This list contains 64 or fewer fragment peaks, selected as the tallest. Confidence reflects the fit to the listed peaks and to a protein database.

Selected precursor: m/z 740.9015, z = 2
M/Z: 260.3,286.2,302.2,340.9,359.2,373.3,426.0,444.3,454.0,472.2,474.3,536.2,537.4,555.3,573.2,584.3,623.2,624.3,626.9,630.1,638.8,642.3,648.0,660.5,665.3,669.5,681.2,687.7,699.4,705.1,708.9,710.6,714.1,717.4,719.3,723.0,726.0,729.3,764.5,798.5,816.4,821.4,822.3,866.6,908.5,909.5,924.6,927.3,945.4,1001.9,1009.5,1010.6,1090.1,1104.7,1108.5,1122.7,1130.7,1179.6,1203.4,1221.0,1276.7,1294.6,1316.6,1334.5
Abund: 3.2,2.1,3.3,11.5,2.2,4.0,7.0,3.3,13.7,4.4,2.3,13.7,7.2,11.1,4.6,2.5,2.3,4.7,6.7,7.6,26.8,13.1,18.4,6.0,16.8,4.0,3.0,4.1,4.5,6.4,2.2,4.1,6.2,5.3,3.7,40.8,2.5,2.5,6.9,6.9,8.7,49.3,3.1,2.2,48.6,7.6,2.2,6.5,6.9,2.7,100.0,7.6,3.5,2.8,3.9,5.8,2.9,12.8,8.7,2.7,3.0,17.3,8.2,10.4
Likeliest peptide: SVN[+0.9840]GLTSGVEYLLK (secure, 99%)
Theoretical neutral mass: 1479.7821 Da
Precursor error: +4.3 ppm
Intensity explained: 72%
Backbone bonds with an ion: 12 of 13
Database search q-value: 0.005
From protein: Dihydrolipoyl dehydrogenase (Q04933)
Protein positions: 100-113
Measured neutral mass: 1479.788 Da
Peak labels: 1009.5 is y9, 821.4 is y7, 908.5 is y8, 638.8 is y12-H2O++, 648.0 is y12++, 1294.6 is y12, 665.3 is y5, 536.2 is y4, 642.3 is b7-H2O, 1179.6 is y11, 555.3 is b6-H2O, 1334.5 is b13, 1203.4 is b12-H2O, 816.4 is b9, 1316.6 is b13-H2O, 909.5 is y8 isotope, 1010.6 is y9 isotope, 764.5 is y6, 945.4 is b10, 927.3 is b10-H2O, 1122.7 is y10, 717.4 is b8, 573.2 is b6, 699.4 is b8-H2O, 472.2 is b5, 373.3 is y3, 1108.5 is b11, 302.2 is b3, 444.3 is a5, 260.3 is y2, 822.3 is y7 isotope, 1276.7 is y12-H2O, 1104.7 is y10-H2O, 359.2 is b4

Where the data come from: Taxonomy: Trypanosoma brucei. Peptides were generated by digestion with trypsin. Acquisition: CID on LTQ Orbitrap. Fragment masses are of low resolution, good to about 0.5 m/z.